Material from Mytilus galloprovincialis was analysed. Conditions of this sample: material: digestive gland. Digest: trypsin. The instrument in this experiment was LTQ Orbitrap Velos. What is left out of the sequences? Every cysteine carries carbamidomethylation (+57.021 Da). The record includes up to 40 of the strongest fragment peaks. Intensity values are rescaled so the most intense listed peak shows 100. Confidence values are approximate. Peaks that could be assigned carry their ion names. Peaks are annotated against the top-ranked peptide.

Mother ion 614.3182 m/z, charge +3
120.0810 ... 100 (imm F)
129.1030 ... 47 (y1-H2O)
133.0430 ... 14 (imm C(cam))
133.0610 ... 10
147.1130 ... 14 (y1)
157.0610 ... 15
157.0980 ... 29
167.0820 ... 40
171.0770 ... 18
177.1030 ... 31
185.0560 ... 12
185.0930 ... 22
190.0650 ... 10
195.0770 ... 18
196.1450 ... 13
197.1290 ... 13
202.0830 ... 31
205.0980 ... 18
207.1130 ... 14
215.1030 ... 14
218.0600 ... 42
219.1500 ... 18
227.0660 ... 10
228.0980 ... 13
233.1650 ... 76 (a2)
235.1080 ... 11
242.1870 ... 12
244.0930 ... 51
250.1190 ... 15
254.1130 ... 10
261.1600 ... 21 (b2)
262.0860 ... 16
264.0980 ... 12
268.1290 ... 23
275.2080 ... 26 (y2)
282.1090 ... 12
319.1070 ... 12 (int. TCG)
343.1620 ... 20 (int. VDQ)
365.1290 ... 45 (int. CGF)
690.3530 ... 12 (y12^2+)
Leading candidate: IFSNPSTCGFVDQLKK
Estimated confidence: 70%
Competing matches: none of these (30%)